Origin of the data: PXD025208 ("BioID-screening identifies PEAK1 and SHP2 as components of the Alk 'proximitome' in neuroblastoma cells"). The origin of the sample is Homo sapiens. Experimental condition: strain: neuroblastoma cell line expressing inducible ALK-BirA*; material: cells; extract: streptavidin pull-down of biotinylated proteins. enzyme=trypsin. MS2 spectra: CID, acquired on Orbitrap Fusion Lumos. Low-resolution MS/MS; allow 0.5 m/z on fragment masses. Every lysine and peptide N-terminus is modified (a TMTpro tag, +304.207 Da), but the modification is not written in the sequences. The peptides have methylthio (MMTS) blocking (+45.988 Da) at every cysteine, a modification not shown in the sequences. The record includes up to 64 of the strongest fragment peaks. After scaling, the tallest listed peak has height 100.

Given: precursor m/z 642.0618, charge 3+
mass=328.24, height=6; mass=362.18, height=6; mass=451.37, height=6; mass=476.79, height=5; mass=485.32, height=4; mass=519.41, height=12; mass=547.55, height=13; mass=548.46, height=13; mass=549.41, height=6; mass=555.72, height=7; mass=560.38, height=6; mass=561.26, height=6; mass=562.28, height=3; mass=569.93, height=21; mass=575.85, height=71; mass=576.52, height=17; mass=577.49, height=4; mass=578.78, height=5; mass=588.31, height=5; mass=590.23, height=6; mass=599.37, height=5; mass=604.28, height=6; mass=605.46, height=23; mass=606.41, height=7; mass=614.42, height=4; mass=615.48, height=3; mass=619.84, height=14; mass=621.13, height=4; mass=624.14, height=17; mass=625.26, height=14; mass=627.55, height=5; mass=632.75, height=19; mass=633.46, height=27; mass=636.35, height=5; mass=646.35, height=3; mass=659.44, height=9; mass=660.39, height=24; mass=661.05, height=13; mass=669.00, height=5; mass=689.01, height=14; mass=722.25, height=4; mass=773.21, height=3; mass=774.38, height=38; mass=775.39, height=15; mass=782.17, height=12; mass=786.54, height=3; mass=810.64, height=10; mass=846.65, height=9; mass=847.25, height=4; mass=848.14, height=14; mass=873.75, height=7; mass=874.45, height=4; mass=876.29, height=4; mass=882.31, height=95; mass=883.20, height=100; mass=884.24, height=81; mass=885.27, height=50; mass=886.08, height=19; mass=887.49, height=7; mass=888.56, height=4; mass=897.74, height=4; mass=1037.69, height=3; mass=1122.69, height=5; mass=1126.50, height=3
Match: GPEADIKGPK
Chance of being right: 0.99
Modified residues: only the fixed ones; Elemental formula: C68[13C]21H149N15[15N]6O24; Monoisotopic mass: 1923.1611 Da; Precursor error: +1.3 ppm; Bonds covered: 8 of 9; Organism: Homo sapiens; Neutral mass: 1923.164 Da; Residues the ladder does not order: P2-E3
Fragment annotation:
mass=328.24, height=6 [n/a]; mass=362.18, height=6 [b1]; mass=451.37, height=6 [y1]; mass=476.79, height=5 [n/a]; mass=485.32, height=4 [n/a]; mass=519.41, height=12 [y4^2]; mass=547.55, height=13 [n/a]; mass=548.46, height=13 [y2]; mass=549.41, height=6 [y2 iso1]; mass=555.72, height=7 [n/a]; mass=560.38, height=6 [a3]; mass=561.26, height=6 [n/a]; mass=562.28, height=3 [n/a]; mass=569.93, height=21 [n/a]; mass=575.85, height=71 [y5^2]; mass=576.52, height=17 [n/a]; mass=577.49, height=4 [n/a]; mass=578.78, height=5 [n/a]; mass=588.31, height=5 [b3]; mass=590.23, height=6 [n/a]; mass=599.37, height=5 [n/a]; mass=604.28, height=6 [n/a]; mass=605.46, height=23 [y3]; mass=606.41, height=7 [y3 iso1]; mass=614.42, height=4 [n/a]; mass=615.48, height=3 [n/a]; mass=619.84, height=14 [n/a]; mass=621.13, height=4 [n/a]; mass=624.14, height=17 [n/a]; mass=625.26, height=14 [n/a]; mass=627.55, height=5 [n/a]; mass=632.75, height=19 [n/a]; mass=633.46, height=27 [y6^2]; mass=636.35, height=5 [n/a]; mass=646.35, height=3 [n/a]; mass=659.44, height=9 [b4]; mass=660.39, height=24 [n/a]; mass=661.05, height=13 [n/a]; mass=669.00, height=5 [y7^2]; mass=689.01, height=14 [b8^2]; mass=722.25, height=4 [n/a]; mass=773.21, height=3 [n/a]; mass=774.38, height=38 [b5]; mass=775.39, height=15 [b5 iso1]; mass=782.17, height=12 [y9^2]; mass=786.54, height=3 [n/a]; mass=810.64, height=10 [n/a]; mass=846.65, height=9 [n/a]; mass=847.25, height=4 [n/a]; mass=848.14, height=14 [n/a]; mass=873.75, height=7 [n/a]; mass=874.45, height=4 [n/a]; mass=876.29, height=4 [n/a]; mass=882.31, height=95 [n/a]; mass=883.20, height=100 [n/a]; mass=884.24, height=81 [n/a]; mass=885.27, height=50 [n/a]; mass=886.08, height=19 [n/a]; mass=887.49, height=7 [b6]; mass=888.56, height=4 [b6 iso1]; mass=897.74, height=4 [n/a]; mass=1037.69, height=3 [y4]; mass=1122.69, height=5 [n/a]; mass=1126.50, height=3 [n/a]